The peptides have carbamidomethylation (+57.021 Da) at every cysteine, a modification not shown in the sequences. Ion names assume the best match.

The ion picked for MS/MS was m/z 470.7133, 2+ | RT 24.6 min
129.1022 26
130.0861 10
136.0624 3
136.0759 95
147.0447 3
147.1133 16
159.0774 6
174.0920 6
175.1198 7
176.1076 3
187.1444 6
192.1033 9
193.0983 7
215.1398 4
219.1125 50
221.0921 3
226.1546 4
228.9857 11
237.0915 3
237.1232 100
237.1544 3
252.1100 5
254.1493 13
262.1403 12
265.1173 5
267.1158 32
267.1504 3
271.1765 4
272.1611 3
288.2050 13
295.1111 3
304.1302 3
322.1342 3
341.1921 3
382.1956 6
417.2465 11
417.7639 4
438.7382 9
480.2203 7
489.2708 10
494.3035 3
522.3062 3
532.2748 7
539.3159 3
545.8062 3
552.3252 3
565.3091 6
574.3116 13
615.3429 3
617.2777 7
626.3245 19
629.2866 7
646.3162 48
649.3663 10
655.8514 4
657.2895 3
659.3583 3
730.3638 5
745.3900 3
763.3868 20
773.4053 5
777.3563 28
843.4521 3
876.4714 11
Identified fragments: 175.1198 y1 +R; 288.2050 y2 +I; 417.2465 y3 +E; 532.2748 y4 +D; 646.3162 y5 +N; 777.3563 y6 +M; 295.1111 b2 +YM; 271.1765 y2-NH3; 629.2866 y5-NH3; 267.1158 a2; 136.0759 imm(Y)
Potential peptides:
1. YMNDEIR, confident, 99%
Mods: none
Formula: C39H61N11O14S
Calculated monoisotopic mass: 939.4120 Da
Intensity explained: 34%
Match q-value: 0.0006
Probably mixed in: TYGTILHHNLDK (3+, m/z 471.25): 147.1133 y1; 262.1403 y2; 265.1173 b2; 489.2708 y4; 626.3245 y5; 763.3868 y6; 876.4714 y7

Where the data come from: The protease used was trypsin. Spectra were recorded on Orbitrap Exploris 480 using HCD fragmentation.